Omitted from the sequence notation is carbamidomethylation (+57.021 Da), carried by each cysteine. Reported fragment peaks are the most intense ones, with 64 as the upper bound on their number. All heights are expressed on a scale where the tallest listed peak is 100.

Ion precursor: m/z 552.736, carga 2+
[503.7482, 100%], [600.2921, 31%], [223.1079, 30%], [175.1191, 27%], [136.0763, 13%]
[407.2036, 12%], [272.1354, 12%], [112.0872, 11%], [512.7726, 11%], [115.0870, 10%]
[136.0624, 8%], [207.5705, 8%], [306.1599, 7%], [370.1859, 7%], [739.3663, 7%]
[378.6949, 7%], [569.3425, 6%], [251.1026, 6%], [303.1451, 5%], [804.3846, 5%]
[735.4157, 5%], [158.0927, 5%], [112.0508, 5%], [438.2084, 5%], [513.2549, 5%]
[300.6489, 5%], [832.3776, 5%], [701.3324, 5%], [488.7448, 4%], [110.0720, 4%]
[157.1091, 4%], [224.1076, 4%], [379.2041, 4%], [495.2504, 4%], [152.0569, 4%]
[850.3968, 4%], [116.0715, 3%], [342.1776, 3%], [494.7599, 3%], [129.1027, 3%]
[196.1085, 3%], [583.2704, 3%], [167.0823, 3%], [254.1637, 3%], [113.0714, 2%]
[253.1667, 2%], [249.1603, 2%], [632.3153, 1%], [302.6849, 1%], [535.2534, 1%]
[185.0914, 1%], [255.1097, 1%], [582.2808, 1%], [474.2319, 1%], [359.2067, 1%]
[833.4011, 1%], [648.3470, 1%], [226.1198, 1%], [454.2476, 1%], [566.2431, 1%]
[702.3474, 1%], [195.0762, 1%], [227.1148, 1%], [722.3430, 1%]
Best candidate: SYRPQS(+79.97)MR (0.99)
Chemical formula: C42H70N15O16PS; Theoretical neutral mass: 1103.4583 Da; Backbone bonds with an ion: 5 of 7; Observed mass: 1103.457 Da; Residues whose order the peaks leave open: S1-Y2, P4-Q5
Peak annotations: y(1) 175.12; y(2) 306.16; b(2) 251.10; b(3) 407.20; b(5) 632.32; y(1)-18 157.11; y(1)-17 158.09; y(5)-98 600.29; y(5)-98(2+) 300.65; b(6)-98 701.33; b(7)-98 832.38; a(2) 223.11; parent-98(2+) 503.75; int. PQ 226.12; int. RP 254.16; Imm-R-17 112.09; Imm-Y 136.08; a(2) iso1 224.11; b(6)-98 iso1 702.35

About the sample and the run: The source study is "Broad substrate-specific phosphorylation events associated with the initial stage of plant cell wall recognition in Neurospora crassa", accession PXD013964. Species: Neurospora crassa. The sample: strain: FGSC 2489; genotype: wild type; medium: Vogel's salts, pre-grown on 2% sucrose; treatment: D-xylose; dose: 2 mM; time: 2 minute; extract: IMAC phosphopeptide enrichment. The instrument in this experiment was Q Exactive.